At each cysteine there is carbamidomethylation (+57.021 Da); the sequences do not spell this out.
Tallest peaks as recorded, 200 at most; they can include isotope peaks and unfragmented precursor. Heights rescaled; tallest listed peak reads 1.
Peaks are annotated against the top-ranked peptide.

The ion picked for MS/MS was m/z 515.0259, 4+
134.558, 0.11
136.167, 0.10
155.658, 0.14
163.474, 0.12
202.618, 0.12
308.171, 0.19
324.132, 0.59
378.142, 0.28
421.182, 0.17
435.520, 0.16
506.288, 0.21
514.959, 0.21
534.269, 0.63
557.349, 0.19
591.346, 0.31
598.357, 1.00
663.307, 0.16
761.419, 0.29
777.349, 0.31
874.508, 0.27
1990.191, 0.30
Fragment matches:
598.357  y6
761.419  y7
874.508  y8
506.288  y9(2+)
591.346  y11(2+)
324.132  b3
421.182  b4
534.269  b5
663.307  b6
777.349  b7
308.171  int(LGH)
Best hit: AHDPLENVLGHLYPPASVK
How sure: 0.99
Monoisotopic mass: 2056.0742 Da
Error: +0.2 ppm
Explained intensity: 70%
Cleavages seen: 10 of 18
Organism: Trichoplusia ni
Neutral mass: 2056.074 Da

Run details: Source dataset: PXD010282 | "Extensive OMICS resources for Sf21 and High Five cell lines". Organisms in this study: Spodoptera frugiperda and Trichoplusia ni. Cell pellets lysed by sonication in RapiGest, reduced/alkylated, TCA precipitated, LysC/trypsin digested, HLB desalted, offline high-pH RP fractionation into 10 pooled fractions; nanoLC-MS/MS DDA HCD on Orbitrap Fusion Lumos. Experimental condition: strain: High Five; material: cells; extract: tryptic peptides, high pH reversed-phase prefractionated; method: MaxQuant Andromeda peak list, HCD FTMS. Peptides were produced with trypsin as the protease. Where isotope peaks gave a fragment's charge, it was converted to its singly charged m/z.